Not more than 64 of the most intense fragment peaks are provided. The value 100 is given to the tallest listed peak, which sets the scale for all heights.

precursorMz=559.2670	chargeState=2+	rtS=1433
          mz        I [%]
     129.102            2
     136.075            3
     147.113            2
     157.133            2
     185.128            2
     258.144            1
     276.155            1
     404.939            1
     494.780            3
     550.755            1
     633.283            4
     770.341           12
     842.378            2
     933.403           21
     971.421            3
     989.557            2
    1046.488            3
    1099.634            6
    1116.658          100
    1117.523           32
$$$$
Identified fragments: 147.113 [y1] | 276.155 [y2] | 633.283 [y5] | 770.341 [y6] | 933.403 [y7] | 1046.488 [y8] | 185.128 [b2] | 842.378 [b7] | 971.421 [b8] | 129.102 [y1-H2O] | 258.144 [y2-H2O] | 157.133 [a2] | 550.755 [prec-NH3++] | 1117.523 [prec] | 136.075 [Y immonium]
Putative peptide: ALYHNNEEK
Conf.: very high, 99%
Molecular formula: C48H72N14O17 | Monoisotopic mass: 1116.5200 Da | Mass error: -0.5 ppm | Bonds covered: 6 of 8 | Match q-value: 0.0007 | Protein match: SPRY domain-containing protein 7 (SPRYD7, Q5W111) | Location: 107-115 | Residues the ladder does not order: N5-E7

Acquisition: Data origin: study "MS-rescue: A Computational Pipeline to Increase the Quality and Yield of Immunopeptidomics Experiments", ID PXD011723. The biological source of the sample is Homo sapiens. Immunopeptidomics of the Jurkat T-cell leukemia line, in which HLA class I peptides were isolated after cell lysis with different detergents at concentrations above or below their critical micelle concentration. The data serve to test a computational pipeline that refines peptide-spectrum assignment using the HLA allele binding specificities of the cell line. These are peptides measured without any protease digest. Data acquired on Orbitrap Fusion Lumos.